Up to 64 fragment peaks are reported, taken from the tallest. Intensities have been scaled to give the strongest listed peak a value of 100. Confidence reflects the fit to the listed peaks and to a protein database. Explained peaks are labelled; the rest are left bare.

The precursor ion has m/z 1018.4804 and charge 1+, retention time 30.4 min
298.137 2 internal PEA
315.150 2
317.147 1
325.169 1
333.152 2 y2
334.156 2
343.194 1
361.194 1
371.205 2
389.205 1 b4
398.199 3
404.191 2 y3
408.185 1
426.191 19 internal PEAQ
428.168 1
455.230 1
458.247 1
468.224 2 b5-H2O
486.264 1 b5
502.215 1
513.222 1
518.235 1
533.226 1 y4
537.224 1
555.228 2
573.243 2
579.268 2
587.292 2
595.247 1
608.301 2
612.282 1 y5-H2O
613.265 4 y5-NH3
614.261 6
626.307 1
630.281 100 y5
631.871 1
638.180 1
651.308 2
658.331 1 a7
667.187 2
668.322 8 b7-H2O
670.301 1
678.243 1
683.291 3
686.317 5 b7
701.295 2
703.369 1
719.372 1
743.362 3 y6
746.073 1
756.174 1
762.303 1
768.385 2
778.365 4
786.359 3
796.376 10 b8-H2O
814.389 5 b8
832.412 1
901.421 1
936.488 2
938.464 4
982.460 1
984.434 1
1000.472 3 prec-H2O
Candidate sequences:
  STSIPEAQW 99%
Calculated monoisotopic mass: 1017.4767 Da
Bonds covered: 6 of 8
Protein: Fatty acid synthase (FASN, P49327)
Location: 714-722
Taxon: Homo sapiens
Observed mass: 1017.473 Da

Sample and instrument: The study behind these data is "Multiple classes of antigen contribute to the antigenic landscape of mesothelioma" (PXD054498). Sample origin: Homo sapiens. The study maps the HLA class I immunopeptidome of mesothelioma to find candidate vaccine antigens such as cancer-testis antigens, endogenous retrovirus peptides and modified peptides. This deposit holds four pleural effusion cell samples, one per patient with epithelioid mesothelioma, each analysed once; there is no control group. Sample details: material: pleural effusion cells; clinical group: epithelioid malignant pleural mesothelioma; extract: HLA class I peptides (W6/32 immunoprecipitation). The samples were not digested with a protease. Which instrument? Bruker Daltonics timsTOF series.